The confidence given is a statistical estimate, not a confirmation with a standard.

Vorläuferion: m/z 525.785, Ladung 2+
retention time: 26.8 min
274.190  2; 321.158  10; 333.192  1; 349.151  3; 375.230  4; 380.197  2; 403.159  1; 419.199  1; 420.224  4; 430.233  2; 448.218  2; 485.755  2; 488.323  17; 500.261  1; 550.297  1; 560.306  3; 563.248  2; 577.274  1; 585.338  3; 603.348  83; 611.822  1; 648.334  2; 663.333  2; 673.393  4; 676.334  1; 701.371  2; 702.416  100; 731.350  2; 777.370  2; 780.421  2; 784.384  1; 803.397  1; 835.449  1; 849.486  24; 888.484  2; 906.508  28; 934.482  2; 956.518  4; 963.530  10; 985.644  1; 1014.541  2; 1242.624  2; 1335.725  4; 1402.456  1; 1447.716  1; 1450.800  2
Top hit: SGGFVDLTVR
P(correct): 0.99
Modified residues: none; Theoretical neutral mass: 1049.5506 Da; Backbone bonds with an ion: 8 of 9; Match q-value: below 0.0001; Neutral mass: 1049.555 Da; Order not fixed by the main ion series: V9-R10
Assigned peaks: y(2) = 274.190; a(4) = 321.158; b(4) = 349.151; y(3) = 375.230; a(5) = 420.224; b(5) = 448.218; y(4) = 488.323; b(6) = 563.248; y(5)-H2O = 585.338; y(5) = 603.348; a(7) = 648.334; b(7) = 676.334; y(6) = 702.416; b(8) = 777.370; y(7) = 849.486; y(8)-H2O = 888.484; y(8) = 906.508; y(9) = 963.530

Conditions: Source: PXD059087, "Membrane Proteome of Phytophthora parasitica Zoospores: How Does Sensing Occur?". Sample species: Phytophthora nicotianae. Recorded for this sample: material: zoospore flagella membrane fraction; time: zoospore stage; medium: V8 liquid medium, then 2% water agar for 7 days, zoospores released in water; extract: membrane-enriched (Mem-PER), SDS-PAGE gel band in-gel tryptic digest. Proteins were proteolysed with trypsin. The mass spectrometer was timsTOF Pro.